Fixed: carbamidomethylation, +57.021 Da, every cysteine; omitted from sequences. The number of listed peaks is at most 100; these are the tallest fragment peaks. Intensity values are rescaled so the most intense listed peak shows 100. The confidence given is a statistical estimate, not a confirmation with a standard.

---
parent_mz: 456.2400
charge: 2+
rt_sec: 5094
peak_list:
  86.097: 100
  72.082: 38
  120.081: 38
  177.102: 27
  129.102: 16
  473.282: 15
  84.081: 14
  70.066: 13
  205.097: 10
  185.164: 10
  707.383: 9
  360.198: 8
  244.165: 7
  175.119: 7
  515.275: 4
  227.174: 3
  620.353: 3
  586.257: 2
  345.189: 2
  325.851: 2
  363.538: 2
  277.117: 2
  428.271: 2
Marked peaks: 175.12 = y1 | 360.20 = y3 | 473.28 = y4 | 620.35 = y5 | 707.38 = y6 | 205.10 = b2 | 345.19 = y6-H2O^2 | 177.10 = a2 | 86.10 = imm L/I | 120.08 = imm F
Proposed peptide: GFSFLANR
Confidence in the match: almost certain
Theoretical neutral mass: 910.4661 Da; Matched intensity: 66%; Bond coverage: 5 of 7; Organism: Caenorhabditis elegans; Measured neutral mass: 910.465 Da; Stretches of unproven order: G1-F2, A6-N7

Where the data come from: Species: Caenorhabditis elegans. Sample details: material: whole worms; extract: tryptic digest of worm lysate. Digestion of the proteins employed trypsin. Spectra from Q Exactive.